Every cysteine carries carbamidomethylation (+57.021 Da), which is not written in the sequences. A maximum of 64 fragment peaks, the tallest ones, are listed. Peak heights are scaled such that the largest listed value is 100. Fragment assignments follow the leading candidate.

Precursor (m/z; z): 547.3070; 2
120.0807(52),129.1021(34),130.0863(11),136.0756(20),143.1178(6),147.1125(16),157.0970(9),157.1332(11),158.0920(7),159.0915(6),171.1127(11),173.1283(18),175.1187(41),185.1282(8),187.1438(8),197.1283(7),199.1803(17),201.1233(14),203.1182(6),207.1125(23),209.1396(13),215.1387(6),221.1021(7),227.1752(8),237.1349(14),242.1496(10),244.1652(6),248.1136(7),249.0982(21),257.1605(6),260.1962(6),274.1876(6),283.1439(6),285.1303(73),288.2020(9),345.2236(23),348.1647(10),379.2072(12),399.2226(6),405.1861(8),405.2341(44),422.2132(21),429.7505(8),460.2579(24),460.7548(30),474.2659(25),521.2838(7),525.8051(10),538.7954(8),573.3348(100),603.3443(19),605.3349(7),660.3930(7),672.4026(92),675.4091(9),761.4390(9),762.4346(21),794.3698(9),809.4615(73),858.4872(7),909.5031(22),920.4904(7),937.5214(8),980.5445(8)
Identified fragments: a1 at 129.1021; int AV-CO at 143.1178; b1 at 157.0970; y1-NH3 at 158.0920; int AV at 171.1127; y1 at 175.1187; int HV-CO at 209.1396; int HV at 237.1349; a2 at 257.1605; y2 at 274.1876; y3 at 345.2236; int VVEA at 399.2226; b3-NH3 at 405.1861; y7^2 at 405.2341; b3 at 422.2132; b8^2 at 460.2579; y8-NH3^2 at 460.7548; y4 at 474.2659; b4 at 521.2838; precursor-NH3^2 at 538.7954; y5 at 573.3348; y6 at 672.4026; y7 at 809.4615; y8-NH3 at 920.4904; y8 at 937.5214
Matches:
  (+43.01)-IQHVVEAVR	99%
Modifications: carbamylation on the N-terminus | Formula: C47H80N16O14 | Precursor mass error: -4.2 ppm | Intensity explained: 54% | Bonds covered: 8 of 8 | From protein: Golgin subfamily B member 1 (GOLGB1, Q14789) | Residues: 1632-1640 | Measured neutral mass: 1092.599 Da

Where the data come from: Species of origin: Homo sapiens. The sample: run type: fraction series; strain: HEK293; material: cells; dose: 250 µg peptide; fraction: 04. For digestion, trypsin was used. Ions fragmented via HCD.